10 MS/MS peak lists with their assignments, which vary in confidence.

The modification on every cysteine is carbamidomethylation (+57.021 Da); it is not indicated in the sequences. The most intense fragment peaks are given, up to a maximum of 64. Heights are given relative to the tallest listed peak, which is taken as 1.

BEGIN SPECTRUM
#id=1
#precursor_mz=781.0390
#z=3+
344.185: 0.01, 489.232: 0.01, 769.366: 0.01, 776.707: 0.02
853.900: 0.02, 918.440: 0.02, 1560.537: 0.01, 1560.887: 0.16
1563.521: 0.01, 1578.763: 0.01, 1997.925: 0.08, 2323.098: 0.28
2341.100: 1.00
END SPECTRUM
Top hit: EK[hydroxyisobutyryl]YQEEFEHFQQELDKK
Estimated probability: 40%
Alternatives: none
Peaks accounted for: 344.185 b2 | 489.232 b3-H2O | 853.900 y13++ | 1997.925 y15 | 2341.100 p

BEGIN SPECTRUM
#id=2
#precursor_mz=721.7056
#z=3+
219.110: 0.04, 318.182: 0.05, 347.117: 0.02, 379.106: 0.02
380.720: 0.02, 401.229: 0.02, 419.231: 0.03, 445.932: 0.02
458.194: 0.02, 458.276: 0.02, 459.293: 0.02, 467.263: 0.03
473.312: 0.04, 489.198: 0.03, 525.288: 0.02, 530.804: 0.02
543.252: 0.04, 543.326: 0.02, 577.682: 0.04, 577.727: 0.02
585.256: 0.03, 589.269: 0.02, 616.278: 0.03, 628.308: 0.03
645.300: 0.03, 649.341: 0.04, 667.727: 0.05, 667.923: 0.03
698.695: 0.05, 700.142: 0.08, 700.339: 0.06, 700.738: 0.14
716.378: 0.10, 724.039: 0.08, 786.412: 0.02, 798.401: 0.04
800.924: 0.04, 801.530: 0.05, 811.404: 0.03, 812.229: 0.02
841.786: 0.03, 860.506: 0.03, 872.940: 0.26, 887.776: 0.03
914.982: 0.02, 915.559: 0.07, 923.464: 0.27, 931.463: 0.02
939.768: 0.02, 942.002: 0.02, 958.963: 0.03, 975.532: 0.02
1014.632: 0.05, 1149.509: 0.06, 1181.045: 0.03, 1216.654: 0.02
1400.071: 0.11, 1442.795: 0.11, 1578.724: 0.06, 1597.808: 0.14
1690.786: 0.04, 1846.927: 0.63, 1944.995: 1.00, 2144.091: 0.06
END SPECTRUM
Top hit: AFVTFDDHDTVDK[hydroxyisobutyryl]IVVQK
Estimated probability: 40%
Alternatives: none
Peaks accounted for: 219.110 b2 | 318.182 b3 | 419.231 b4 | 458.276 y7++ | 473.312 y4 | 872.940 y14++ | 915.559 y7 | 923.464 y15++ | 1014.632 y8 | 1597.808 y13 | 1690.786 b14 | 1944.995 y16

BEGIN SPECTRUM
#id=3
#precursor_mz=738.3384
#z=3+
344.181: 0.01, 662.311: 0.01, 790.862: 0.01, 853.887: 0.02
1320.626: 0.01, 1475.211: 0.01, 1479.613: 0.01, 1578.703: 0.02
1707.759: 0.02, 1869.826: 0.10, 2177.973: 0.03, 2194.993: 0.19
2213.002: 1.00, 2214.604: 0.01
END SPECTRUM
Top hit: EK[hydroxyisobutyryl]YQEEFEHFQQELDK
Estimated probability: 40%
Alternatives: none
Peaks accounted for: 344.181 b2 | 853.887 y13++ | 1320.626 y10 | 1578.703 y12 | 1869.826 y14 | 2213.002 p

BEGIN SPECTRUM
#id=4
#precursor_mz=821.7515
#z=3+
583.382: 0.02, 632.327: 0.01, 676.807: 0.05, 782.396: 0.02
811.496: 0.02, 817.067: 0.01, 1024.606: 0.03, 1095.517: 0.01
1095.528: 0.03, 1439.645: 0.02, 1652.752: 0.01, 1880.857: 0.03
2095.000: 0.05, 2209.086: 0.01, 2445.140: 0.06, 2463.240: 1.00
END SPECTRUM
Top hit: VGVIK[hydroxyisobutyryl]EVNVSPCPTDPCQLHK
Estimated probability: 40%
Alternatives: none
Peaks accounted for: 583.382 b5 | 676.807 y11++ | 782.396 y6 | 811.496 b7 | 1024.606 b9 | 1095.528 y9 | 1439.645 y12 | 1652.752 y14 | 1880.857 y16 | 2095.000 y17 | 2463.240 p

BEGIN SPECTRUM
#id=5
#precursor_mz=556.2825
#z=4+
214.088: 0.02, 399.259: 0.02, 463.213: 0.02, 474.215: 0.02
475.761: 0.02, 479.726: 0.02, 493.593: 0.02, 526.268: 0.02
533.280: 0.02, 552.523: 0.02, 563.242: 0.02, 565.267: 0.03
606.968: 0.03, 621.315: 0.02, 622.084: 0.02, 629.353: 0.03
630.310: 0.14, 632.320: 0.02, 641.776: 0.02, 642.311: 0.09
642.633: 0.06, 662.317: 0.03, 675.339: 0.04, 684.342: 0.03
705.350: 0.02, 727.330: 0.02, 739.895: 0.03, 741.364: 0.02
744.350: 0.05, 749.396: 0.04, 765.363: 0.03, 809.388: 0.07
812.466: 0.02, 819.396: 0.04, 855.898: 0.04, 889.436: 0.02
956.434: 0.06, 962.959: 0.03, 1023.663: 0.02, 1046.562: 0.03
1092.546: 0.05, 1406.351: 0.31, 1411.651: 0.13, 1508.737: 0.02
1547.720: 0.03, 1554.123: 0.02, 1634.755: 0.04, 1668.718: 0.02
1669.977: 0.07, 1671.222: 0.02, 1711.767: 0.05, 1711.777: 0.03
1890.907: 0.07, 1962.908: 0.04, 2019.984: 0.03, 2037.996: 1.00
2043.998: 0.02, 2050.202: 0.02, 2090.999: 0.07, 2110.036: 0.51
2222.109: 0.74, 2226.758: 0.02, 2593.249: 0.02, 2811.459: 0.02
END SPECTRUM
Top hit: LALK[hydroxyisobutyryl]YHPDKNPDNPEAADK
Estimated probability: 90%
Alternatives: none
Mods: hydroxyisobutyrylation on K4
Chemical formula: C98H152N26O33
Bond coverage: 9 of 18
Taxon: Mus musculus
Peaks accounted for: 399.259 internal ALK[hydroxyisobutyryl] | 493.593 b12+++ | 606.968 b15+++ | 630.310 y6 | 642.311 y16+++ | 727.330 y7-NH3 | 739.895 b12++ | 744.350 y7 | 765.363 y14-H2O++ | 812.466 b6 | 855.898 y15++ | 956.434 y9 | 962.959 y16++ | 1547.720 y14 | 2019.984 y17-H2O | 2037.996 y17 | 2090.999 y18-H2O | 2222.109 p

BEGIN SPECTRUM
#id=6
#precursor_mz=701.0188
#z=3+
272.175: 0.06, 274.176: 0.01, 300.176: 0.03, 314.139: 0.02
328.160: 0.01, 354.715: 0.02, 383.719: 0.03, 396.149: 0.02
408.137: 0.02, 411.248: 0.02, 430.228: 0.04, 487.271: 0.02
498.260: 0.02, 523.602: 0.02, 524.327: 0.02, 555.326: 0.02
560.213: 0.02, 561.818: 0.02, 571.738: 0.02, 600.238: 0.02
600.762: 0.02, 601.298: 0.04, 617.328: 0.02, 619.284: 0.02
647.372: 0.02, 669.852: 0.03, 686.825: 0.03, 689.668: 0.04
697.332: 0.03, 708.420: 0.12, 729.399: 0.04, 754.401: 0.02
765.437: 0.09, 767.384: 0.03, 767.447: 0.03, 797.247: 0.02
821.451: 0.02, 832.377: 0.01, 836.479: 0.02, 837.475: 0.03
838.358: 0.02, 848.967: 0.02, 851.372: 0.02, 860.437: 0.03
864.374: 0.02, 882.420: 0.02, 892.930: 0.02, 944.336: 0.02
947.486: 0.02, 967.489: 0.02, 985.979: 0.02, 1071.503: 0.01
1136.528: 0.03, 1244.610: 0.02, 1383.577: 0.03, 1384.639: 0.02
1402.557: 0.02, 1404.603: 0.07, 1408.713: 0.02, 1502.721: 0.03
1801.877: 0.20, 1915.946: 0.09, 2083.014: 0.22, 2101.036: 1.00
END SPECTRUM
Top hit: WITK[Lactyl]QEYDEAGPSIVHR
Estimated probability: 90%
Alternatives: none
Mods: lactylation on K4
Chemical formula: C94H141N25O30
Bond coverage: 8 of 16
Taxon: Mus musculus
Peaks accounted for: 272.175 a2 | 300.176 b2 | 354.715 y6++ | 411.248 y3 | 524.327 y4 | 601.298 y15+++ | 686.825 y12++ | 697.332 b11++ | 708.420 y6 | 729.399 b5 | 765.437 y7 | 836.479 y8 | 892.930 y15-NH3++ | 1136.528 b8 | 1801.877 y15 | 2101.036 p

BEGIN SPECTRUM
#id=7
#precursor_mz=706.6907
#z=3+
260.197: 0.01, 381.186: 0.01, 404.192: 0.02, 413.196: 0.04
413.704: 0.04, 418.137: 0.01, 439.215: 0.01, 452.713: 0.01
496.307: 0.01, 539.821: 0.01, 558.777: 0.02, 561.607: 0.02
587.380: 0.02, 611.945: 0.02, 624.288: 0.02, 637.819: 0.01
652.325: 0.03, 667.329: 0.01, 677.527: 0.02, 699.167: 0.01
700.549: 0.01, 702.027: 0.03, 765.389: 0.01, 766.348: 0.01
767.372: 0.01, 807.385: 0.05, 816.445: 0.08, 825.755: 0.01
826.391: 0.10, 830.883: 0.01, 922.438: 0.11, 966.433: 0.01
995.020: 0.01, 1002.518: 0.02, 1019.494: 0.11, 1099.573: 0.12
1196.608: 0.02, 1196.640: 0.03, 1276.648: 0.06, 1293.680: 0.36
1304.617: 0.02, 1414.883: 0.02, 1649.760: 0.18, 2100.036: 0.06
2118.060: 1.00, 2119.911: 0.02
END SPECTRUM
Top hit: ETAHWK[Lactyl]PPPWNDVDILK
Estimated probability: 85%
Alternatives: none
Mods: lactylation on K6
Chemical formula: C99H144N24O28
Bond coverage: 8 of 16
Taxon: Mus musculus
Peaks accounted for: 260.197 y2 | 404.192 b6-H2O++ | 413.196 b6++ | 452.713 b7-H2O++ | 558.777 b9++ | 587.380 y5 | 766.348 b12++ | 807.385 b6-H2O | 816.445 y7 | 922.438 b7 | 995.020 y16++ | 1002.518 y8 | 1019.494 b8 | 1099.573 y9 | 1196.640 y10 | 1276.648 y11-NH3 | 1293.680 y11 | 2118.060 p

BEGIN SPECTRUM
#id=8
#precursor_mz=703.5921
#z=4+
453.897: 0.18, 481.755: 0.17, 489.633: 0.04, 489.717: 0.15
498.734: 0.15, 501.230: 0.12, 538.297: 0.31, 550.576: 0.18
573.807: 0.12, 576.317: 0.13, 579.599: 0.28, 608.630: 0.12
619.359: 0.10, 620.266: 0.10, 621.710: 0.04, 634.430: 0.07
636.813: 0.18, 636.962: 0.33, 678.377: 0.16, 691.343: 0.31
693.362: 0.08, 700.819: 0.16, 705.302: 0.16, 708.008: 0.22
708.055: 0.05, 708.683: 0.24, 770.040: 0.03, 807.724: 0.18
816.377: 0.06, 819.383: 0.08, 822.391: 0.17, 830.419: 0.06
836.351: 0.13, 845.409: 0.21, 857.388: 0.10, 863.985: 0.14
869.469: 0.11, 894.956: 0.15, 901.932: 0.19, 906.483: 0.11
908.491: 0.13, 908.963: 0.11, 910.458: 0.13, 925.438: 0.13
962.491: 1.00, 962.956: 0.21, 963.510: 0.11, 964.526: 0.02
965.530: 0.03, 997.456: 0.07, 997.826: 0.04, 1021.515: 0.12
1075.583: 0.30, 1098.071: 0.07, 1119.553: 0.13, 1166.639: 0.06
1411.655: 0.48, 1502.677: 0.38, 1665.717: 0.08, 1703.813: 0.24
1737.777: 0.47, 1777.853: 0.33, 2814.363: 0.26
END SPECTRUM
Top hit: KDHADVSNQLYACYAIGK[hydroxyisobutyryl]DVQAMK
Estimated probability: 35%
Alternatives: none
Peaks accounted for: 481.755 y8++ | 489.717 b9-NH3++ | 538.297 y9++ | 573.807 y10++ | 576.317 y5 | 579.599 b15+++ | 691.343 y6 | 845.409 b22+++ | 908.963 y15++ | 925.438 b16++ | 962.491 y8 | 1075.583 y9 | 1502.677 b13 | 1665.717 b14 | 1703.813 y14

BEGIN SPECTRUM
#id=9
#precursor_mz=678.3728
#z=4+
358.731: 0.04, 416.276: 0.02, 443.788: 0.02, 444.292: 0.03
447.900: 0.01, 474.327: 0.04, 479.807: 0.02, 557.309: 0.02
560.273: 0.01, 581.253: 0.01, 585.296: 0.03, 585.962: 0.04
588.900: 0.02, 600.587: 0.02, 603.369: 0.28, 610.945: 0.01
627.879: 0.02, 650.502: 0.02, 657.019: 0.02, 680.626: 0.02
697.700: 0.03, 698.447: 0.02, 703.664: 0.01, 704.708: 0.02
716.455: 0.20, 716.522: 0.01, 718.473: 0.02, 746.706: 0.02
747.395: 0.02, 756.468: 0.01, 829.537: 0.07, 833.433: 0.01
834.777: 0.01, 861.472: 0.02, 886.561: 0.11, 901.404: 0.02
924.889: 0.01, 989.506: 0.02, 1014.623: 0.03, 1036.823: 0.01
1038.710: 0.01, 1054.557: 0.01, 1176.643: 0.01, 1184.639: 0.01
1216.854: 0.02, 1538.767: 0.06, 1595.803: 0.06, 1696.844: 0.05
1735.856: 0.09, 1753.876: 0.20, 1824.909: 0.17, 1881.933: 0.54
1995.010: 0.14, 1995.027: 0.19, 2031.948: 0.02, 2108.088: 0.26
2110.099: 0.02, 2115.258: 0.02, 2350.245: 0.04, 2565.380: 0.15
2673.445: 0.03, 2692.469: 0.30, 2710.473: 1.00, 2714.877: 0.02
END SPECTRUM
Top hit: IVSRPEELREDDVGTGAGLLEIK[hydroxyisobutyryl]K
Estimated probability: 40%
Alternatives: none
Peaks accounted for: 358.731 y5++ | 443.788 y7++ | 474.327 y3 | 585.296 b16+++ | 603.369 y4 | 627.879 y12-NH3++ | 698.447 y5-H2O | 716.455 y5 | 829.537 y6 | 833.433 y22+++ | 886.561 y7 | 989.506 b19-NH3++ | 1014.623 y9 | 1054.557 b20++ | 1538.767 b13 | 1595.803 b14 | 1696.844 b15 | 1735.856 b16-H2O | 1753.876 b16 | 1824.909 b17 | 1881.933 b18 | 1995.010 b19 | 2108.088 b20 | 2350.245 b22 | 2710.473 p

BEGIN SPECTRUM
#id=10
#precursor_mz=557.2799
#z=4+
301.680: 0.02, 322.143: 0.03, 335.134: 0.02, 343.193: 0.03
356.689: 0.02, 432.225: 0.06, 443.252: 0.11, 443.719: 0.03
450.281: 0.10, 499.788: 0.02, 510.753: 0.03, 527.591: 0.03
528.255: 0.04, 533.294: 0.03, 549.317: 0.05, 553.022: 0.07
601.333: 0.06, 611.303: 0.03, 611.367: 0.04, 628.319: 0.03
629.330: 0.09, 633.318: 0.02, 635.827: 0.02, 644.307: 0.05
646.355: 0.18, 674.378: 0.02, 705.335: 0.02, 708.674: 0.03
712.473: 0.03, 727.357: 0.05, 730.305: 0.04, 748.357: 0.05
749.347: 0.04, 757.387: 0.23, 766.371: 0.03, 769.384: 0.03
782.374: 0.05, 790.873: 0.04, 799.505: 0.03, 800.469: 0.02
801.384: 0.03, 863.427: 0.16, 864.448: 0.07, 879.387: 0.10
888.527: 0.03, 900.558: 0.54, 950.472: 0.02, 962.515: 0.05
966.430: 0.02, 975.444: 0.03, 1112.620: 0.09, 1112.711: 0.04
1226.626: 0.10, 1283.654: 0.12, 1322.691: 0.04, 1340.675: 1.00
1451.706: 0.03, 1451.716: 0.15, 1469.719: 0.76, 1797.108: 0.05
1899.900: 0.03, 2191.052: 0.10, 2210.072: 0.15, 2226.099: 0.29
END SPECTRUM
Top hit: LK[hydroxyisobutyryl]DWQEGGYTVHDKPNPR
Estimated probability: 85%
Alternatives: none
Mods: hydroxyisobutyrylation on K2
Chemical formula: C99H148N28O31
Bond coverage: 9 of 17
Taxon: Mus musculus
Peaks accounted for: 432.225 y7++ | 443.252 b3 | 443.719 b6++ | 553.022 p-NH3++++ | 601.333 a4 | 611.367 y5 | 629.330 b4 | 633.318 y11-H2O++ | 644.307 internal K[hydroxyisobutyryl]DWQ | 757.387 b5 | 790.873 y14-NH3++ | 863.427 b14-H2O++ | 962.515 y8 | 1226.626 y10 | 1283.654 y11 | 1340.675 y12 | 1451.706 y13-H2O | 1469.719 y13 | 2226.099 p

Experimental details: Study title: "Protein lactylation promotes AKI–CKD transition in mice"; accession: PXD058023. The sample was obtained from Mus musculus. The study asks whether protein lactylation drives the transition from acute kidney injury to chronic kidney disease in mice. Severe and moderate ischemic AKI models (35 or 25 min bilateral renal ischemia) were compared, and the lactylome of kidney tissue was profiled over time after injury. Protease for the digest: trypsin. Mass spectrometer used: timsTOF Pro. Fragments with a clear isotope pattern were recalculated as singly charged ions.